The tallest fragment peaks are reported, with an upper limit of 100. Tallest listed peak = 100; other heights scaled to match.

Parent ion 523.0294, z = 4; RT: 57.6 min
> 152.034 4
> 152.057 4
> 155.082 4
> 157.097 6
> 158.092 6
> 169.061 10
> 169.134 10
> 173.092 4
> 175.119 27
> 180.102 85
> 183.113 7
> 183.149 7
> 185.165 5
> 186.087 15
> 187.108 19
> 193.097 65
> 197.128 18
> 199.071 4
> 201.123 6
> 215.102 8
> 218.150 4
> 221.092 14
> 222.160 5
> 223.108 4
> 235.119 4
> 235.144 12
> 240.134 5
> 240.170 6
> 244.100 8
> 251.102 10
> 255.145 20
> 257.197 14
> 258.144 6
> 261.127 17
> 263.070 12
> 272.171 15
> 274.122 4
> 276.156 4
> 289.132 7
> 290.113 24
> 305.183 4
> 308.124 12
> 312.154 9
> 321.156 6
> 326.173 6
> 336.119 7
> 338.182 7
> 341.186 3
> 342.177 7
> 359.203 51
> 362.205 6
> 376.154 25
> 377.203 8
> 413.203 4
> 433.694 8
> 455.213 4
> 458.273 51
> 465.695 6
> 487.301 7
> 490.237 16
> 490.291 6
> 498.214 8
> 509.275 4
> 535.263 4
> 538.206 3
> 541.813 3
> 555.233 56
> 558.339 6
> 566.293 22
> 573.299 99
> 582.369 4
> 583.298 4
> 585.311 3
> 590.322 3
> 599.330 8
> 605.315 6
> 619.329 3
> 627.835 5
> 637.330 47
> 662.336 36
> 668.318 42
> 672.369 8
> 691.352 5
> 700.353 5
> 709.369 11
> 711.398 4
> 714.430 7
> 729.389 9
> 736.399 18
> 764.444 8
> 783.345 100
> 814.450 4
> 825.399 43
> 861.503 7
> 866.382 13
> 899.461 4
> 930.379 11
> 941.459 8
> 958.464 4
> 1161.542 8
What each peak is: {"158.092": "y1-NH3", "175.119": "y1", "240.170": "b2-NH3", "255.145": "y2-NH3", "257.197": "b2", "272.171": "y2", "326.173": "PLD internal", "336.119": "DYG internal", "342.177": "y3-NH3", "359.203": "y3", "455.213": "PLDE internal", "458.273": "y4", "541.813": "b10 2+", "573.299": "y5", "590.322": "b11-H2O 2+", "599.330": "b11 2+", "672.369": "y6", "709.369": "b13 2+", "711.398": "b6", "729.389": "y7"}
Best hit: KKPLDEKTAADYGVDVSPR - very high
Chemical formula: C91H149N25O31
Precursor mass error: +1.6 ppm
Bond coverage: 11 of 18
Protein match: Electron transfer flavoprotein subunit beta (etfB, Q5LVI1)
Measured neutral mass: 2088.088 Da
Further peaks fit a co-eluting peptide: LM[+15.9949]DLGC[+57.0215]YR/2 at m/z 522.24, with b2 261.127, y2 338.182, b3 376.154, y3 498.214, y4 555.233, y5 668.318, y6 783.345, y7 930.379

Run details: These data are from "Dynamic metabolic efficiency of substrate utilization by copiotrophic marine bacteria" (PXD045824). The study covers Alteromonas macleodii and Ruegeria pomeroyi DSS-3. Sample conditions: strain: DSS-3; material: cells; medium: glucose + acetate. The enzyme used for digestion was trypsin. Measured on Orbitrap Fusion.